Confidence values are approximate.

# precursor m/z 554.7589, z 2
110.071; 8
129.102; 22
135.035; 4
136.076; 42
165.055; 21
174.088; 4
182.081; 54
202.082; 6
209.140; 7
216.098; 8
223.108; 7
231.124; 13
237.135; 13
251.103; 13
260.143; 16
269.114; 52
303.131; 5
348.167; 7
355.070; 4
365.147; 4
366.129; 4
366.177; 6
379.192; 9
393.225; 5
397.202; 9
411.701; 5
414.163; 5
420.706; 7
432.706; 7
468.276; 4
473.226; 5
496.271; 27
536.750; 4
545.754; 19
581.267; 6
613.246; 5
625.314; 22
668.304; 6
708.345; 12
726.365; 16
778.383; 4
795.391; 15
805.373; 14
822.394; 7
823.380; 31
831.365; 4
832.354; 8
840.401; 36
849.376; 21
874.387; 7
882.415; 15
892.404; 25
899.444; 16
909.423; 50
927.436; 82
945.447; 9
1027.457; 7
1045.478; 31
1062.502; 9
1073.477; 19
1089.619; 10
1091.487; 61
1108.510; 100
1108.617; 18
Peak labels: 182.081 y1, 269.114 y2, 613.246 y5, 849.376 y7, 260.143 b2, 397.202 b3, 496.271 b4, 625.314 b5, 726.365 b6, 840.401 b7, 420.706 b7^2+, 927.436 b8, 251.103 y2-18, 365.147 y3-18, 366.129 y3-17, 831.365 y7-18, 832.354 y7-17, 379.192 b3-18, 708.345 b6-18, 822.394 b7-18, 823.380 b7-17, 411.701 b7-18^2+, 909.423 b8-18, 468.276 a4, 899.444 a8, 545.754 p-18^2+, 1108.510 p, 174.088 int(NS-28), 202.082 int(NS), 209.140 int(HV-28), 216.098 int(TN), 237.135 int(HV), 303.131 int(TNS), 348.167 int(HVE-18), 366.177 int(HVE), 110.071 immonium H, 136.076 immonium Y
Suggested sequence: MKHVETNSY, probability 0.99
Modified residues: none
Formula: C47H73N13O16S
Precursor mass error: +1.2 ppm
Matched intensity: 68%
Protein's organism: Homo sapiens
Observed mass: 1107.503 Da
Order not shown by the fragments: M1-K2

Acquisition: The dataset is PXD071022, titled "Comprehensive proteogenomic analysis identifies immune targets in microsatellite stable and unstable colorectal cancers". Sample: Homo sapiens. Sample details: material: primary tumor tissue (colon); clinical group: colorectal adenocarcinoma; extract: HLA class I peptides (W6/32 immunoprecipitation). No digest: the peptides were measured without adding a protease. MS instrument: Orbitrap Ascend.